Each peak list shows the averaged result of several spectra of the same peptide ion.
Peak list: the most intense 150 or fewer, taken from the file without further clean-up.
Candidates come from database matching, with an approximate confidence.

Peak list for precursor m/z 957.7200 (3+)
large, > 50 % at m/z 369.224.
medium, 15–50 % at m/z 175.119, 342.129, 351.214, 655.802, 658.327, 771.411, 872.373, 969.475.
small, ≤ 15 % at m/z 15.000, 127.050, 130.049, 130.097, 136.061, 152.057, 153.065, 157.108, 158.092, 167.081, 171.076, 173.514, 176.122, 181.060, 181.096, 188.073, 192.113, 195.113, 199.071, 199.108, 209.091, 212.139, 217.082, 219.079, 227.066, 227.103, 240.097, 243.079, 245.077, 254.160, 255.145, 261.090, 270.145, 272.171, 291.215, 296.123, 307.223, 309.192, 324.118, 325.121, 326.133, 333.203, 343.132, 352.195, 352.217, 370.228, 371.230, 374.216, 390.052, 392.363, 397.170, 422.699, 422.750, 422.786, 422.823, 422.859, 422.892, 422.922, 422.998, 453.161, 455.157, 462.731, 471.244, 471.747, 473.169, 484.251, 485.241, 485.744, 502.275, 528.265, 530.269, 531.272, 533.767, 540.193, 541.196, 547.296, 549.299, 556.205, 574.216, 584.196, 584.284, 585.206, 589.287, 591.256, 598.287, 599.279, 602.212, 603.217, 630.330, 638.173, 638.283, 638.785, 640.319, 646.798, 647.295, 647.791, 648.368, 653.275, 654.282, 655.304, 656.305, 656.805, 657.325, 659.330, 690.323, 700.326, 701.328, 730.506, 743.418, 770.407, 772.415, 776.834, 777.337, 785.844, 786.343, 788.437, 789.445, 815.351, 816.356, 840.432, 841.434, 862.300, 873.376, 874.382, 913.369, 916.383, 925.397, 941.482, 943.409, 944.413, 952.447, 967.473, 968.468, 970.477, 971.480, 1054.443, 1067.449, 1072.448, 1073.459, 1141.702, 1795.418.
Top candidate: [+144.1021]-AGEQQLS[+79.9663]EPEDMEMEAGDTDDPPR - near certain
Modified residues: an iTRAQ 4-plex tag on the N-terminus and phosphorylation on S7
Formula: C109[13C]3H176N30[15N]O51PS2
Calculated mass: 2870.1381 Da
Intensity explained: 72%
Order taken from the database: A1-Q4, S7-E8, P9-M14
Identified fragments:
157.11 → y1-H2O+
158.09 → y1-NH3+
175.12 → y1+
176.12 → y1+ iso1
195.11 → int(PP)
199.07 → int(DT-H2O)
199.11 → int(EP-CO)
209.09 → int(EP-H2O)
217.08 → int(DT)
227.07 → int(ED-H2O)
227.10 → int(EP)
243.08 → int(ME-H2O)
245.08 → int(ED)
254.16 → y2-H2O+
255.15 → y2-NH3+
261.09 → int(ME)
272.17 → y2+
324.12 → int(PED-H2O)
325.12 → int(PED-H2O) iso1
342.13 → int(PED)
343.13 → int(PED) iso1
351.21 → y3-H2O+
352.20 → y3-NH3+
352.22 → y3-H2O+ iso1
369.22 → y3+
370.23 → y3+ iso1
371.23 → y3+ iso2
374.22 → a3+
473.17 → int(PEDM)
484.25 → y4+
502.28 → a4+
530.27 → b4+
531.27 → b4+ iso1
599.28 → y5+
602.21 → int(PEDME)
603.22 → int(PEDME) iso1
630.33 → a5+
640.32 → b5-H2O+
658.33 → b5+
659.33 → b5+ iso1
700.33 → y6+
701.33 → y6+ iso1
743.42 → a6+
771.41 → b6+
772.42 → b6+ iso1
815.35 → y7+
816.36 → y7+ iso1
840.43 → b7-H3PO4+
841.43 → b7-H3PO4+ iso1
872.37 → y8+
873.38 → y8+ iso1
874.38 → y8+ iso2
925.40 → y9-H2O+
943.41 → y9+
944.41 → y9+ iso1
969.48 → b8-H3PO4+
970.48 → b8-H3PO4+ iso1
971.48 → b8-H3PO4+ iso2
1054.44 → y10-H2O+
1067.45 → b8+
1072.45 → y10+
1073.46 → y10+ iso1

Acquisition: The analysed material came from Plasmodium falciparum. Fragmented by HCD.